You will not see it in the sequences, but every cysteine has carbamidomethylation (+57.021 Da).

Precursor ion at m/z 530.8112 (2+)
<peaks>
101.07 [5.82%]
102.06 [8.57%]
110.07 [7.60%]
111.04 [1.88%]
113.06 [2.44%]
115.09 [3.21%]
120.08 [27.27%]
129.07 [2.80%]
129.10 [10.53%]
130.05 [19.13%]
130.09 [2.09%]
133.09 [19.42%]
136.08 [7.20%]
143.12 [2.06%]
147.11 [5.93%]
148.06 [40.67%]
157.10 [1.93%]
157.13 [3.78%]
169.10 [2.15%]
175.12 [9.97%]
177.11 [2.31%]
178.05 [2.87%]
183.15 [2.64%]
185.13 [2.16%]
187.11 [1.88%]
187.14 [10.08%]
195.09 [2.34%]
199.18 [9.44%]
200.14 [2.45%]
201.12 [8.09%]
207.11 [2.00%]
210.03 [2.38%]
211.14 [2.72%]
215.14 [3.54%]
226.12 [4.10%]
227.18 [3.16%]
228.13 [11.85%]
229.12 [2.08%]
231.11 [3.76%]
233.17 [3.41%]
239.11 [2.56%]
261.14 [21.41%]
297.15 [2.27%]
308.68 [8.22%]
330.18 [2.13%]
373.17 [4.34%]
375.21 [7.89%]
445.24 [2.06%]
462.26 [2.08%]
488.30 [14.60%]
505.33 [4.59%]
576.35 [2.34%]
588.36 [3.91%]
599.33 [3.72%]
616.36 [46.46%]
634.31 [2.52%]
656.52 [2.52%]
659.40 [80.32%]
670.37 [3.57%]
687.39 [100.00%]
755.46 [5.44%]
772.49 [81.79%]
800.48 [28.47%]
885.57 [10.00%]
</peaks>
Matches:
1. RAFLQAILE: very strong
PTMs: none
Molecular formula: C49H81N13O13
Theoretical neutral mass: 1059.6077 Da
Precursor error: +0.2 ppm
Bond coverage: 6 of 8
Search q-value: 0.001
Termini: one end was not made by the enzyme
Residues the ladder does not order: R1-F3
What each peak is:
- imm. Q, 101.07
- imm. E, 102.06
- imm. F, 120.08
- y1-H2O, 130.05
- y1, 148.06
- internal AI-CO, 157.13
- internal AI, 185.13
- internal IL-CO, 199.18
- internal IL, 227.18
- y2, 261.14
- b5^2+, 308.68
- b3, 375.21
- b4, 488.30
- a5, 588.36
- b5-NH3, 599.33
- b5, 616.36
- a6, 659.40
- b6-NH3, 670.37
- b6, 687.39
- a7, 772.49
- b7, 800.48

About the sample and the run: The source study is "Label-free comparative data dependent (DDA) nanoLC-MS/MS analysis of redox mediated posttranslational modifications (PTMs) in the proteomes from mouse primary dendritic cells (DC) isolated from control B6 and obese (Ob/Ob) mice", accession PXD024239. The sample was prepared from Mus musculus. Splenic dendritic cells (Flt3-L expanded) lysed; reduced (TCEP), alkylated (iodoacetamide), digested with Lys-C, trypsin and Glu-C; C18 desalted. Easy nLC 1000, 120 min gradient, Q Exactive HF positive DDA top15 HCD; technical duplicates. Proteolysis: trypsin. Which instrument? Q Exactive HF.